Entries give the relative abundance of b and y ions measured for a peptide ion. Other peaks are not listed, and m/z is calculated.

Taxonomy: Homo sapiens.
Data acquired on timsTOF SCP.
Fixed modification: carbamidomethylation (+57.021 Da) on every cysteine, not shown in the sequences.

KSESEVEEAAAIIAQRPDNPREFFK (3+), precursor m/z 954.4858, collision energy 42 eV
1. 345.177 ... 586 (b3+)
2. 432.209 ... 333 (b4+)
3. 561.251 ... 959 (b5+)
4. 660.320 ... 893 (b6+)
5. 865.970 ... 266 (y14++)
6. 918.405 ... 160 (b8+)
7. 937.489 ... 999 (y7+)
8. 962.984 ... 486 (b18++)
9. 1052.516 ... 493 (y8+)
10. 1068.532 ... 579 (b20++)
11. 1131.516 ... 686 (b11+)

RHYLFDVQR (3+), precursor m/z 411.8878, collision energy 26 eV
1. 294.167 ... 395 (b2+)
2. 303.178 ... 621 (y2+)
3. 402.246 ... 999 (y3+)
4. 416.709 ... 267 (b6++)
5. 457.231 ... 520 (b3+)
6. 517.273 ... 444 (y4+)
7. 570.315 ... 500 (b4+)
8. 664.341 ... 656 (y5+)
9. 717.383 ... 35 (b5+)
10. 777.425 ... 260 (y6+)
11. 832.410 ... 291 (b6+)
12. 940.489 ... 257 (y7+)

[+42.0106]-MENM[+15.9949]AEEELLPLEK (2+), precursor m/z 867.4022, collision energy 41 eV
1. 303.101 ... 741 (b2+)
2. 417.144 ... 685 (b3+)
3. 486.292 ... 999 (y4+)
4. 564.179 ... 628 (b4+)
5. 599.376 ... 548 (y5+)
6. 635.216 ... 620 (b5+)
7. 764.259 ... 379 (b6+)
8. 841.503 ... 572 (y7+)
9. 893.302 ... 314 (b7+)
10. 1022.344 ... 72 (b8+)